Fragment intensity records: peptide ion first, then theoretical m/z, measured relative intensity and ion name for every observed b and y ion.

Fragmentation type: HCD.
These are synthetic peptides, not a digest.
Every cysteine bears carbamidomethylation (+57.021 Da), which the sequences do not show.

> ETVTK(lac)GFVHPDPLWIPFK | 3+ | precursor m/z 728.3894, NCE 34
147.113 20 y1
231.098 13 b2
294.181 16 y2
330.166 7 b3
391.234 100 y3
450.771 3 y7 2+
504.318 11 y4
556.811 4 y9 2+
625.340 8 y10 2+
776.919 14 y13 2+
876.977 10 y14 2+
900.534 27 y7
927.501 10 y15 2+
1015.561 4 y8
1112.614 21 y9
1249.673 11 y10

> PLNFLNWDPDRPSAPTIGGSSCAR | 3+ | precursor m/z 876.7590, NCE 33
175.119 18 y1
211.144 26 b2
325.187 33 b3
472.255 22 b4
538.761 6 y11 2+
694.294 16 y7
708.854 17 y14 2+
733.365 100 b12 2+
807.378 9 y8
814.894 67 y16 2+
872.408 10 y17 2+
1005.478 8 y10
1022.469 21 y19 2+
1079.011 11 y20 2+
1260.600 9 y13

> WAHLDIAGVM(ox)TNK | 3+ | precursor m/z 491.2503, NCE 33
147.113 16 y1
255.123 1 y4 2+
258.124 3 b2
261.156 26 y2
304.657 7 y5 2+
312.150 13 b5 2+
333.168 3 y6 2+
362.203 34 y3
368.687 2 y7 2+
368.692 2 b6 2+
395.183 36 b3
432.722 1 b8 2+
508.267 12 b4
509.239 71 y4
608.307 14 y5
623.294 100 b5
665.329 91 y6
736.366 73 y7
736.378 73 b6
807.415 5 b7
849.450 2 y8
864.436 19 b8
963.505 3 b9
964.477 3 y9
1077.561 2 y10

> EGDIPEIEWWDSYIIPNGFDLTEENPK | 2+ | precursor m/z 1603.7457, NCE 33
147.113 17 y1
244.166 20 y2
616.294 33 y5
641.278 25 b6
830.425 40 y7
1360.638 100 y12
1473.722 38 y13